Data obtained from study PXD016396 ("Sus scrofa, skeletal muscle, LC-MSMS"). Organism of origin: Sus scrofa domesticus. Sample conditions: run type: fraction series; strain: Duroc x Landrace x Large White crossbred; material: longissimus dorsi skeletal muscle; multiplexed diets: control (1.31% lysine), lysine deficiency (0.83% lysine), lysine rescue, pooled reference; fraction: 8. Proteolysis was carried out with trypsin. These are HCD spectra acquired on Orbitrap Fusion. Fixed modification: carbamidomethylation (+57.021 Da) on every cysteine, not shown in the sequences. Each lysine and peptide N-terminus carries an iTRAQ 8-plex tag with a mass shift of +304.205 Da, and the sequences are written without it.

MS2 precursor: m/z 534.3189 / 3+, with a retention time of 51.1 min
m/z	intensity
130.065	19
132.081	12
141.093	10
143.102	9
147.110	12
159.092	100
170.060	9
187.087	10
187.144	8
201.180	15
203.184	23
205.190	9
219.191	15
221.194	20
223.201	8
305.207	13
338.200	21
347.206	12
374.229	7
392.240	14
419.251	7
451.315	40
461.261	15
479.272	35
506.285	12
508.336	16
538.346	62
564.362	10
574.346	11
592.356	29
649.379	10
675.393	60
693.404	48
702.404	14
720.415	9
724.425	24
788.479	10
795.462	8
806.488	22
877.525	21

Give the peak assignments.
451.315 y1 +K; 538.346 y2 +S; 724.425 y3 +W; 795.462 y4 +A; 392.240 b1 +S; 479.272 b2 +S; 592.356 b3 +I; 693.404 b4 +T; 806.488 b5 +L; 877.525 b6 +A; 461.261 b2-H2O; 574.346 b3-H2O; 675.393 b4-H2O; 788.479 b5-H2O; 564.362 a3; 159.092 imm. W

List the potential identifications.
SSITLAWSK (confidence 0.99)

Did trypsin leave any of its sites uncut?
The peptide contains none.